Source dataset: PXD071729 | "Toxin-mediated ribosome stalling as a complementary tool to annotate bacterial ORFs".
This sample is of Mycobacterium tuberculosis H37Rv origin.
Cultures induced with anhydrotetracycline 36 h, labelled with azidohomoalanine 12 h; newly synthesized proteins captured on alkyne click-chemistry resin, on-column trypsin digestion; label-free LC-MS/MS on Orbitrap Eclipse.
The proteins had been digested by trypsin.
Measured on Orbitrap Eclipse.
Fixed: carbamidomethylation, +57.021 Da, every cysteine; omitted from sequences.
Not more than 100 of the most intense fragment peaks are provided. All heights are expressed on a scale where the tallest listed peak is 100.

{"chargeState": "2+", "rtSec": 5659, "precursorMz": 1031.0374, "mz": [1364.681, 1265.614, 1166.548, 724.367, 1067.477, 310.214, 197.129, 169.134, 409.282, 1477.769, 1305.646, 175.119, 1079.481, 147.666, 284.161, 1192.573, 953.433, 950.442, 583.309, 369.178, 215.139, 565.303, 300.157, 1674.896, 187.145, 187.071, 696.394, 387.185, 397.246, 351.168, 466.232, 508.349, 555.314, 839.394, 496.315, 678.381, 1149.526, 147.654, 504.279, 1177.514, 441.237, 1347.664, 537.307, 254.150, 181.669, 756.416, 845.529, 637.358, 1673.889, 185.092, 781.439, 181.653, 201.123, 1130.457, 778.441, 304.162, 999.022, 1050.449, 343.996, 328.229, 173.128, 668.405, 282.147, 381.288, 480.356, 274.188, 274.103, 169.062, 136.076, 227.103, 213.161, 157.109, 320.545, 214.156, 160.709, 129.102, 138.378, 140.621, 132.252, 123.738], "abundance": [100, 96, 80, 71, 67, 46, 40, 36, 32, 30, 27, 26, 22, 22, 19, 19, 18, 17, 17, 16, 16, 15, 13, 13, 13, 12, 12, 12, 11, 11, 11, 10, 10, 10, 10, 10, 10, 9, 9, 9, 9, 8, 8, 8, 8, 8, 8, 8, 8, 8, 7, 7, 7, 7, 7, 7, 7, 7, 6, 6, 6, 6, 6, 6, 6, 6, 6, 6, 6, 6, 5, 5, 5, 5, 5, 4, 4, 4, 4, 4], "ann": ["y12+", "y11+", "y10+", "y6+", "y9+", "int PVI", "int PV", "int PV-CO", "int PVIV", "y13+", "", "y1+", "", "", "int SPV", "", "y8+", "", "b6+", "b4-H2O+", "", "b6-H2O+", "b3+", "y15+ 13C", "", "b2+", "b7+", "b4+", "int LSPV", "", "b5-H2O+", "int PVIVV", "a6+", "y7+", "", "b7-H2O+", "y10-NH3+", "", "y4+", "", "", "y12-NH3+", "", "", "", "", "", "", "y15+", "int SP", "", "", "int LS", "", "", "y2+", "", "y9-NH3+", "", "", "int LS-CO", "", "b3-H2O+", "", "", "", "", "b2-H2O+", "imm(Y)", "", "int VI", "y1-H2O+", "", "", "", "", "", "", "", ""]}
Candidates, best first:
- EGLSPVIVVVNNDGYTVER isolated at M+1 - 90%
Modifications: none; Chemical formula: C90H146N24O31; Cleavages seen: 14 of 18; Residues whose order the peaks leave open: E1-G2, P5-V6, G14-Y15, T16-V17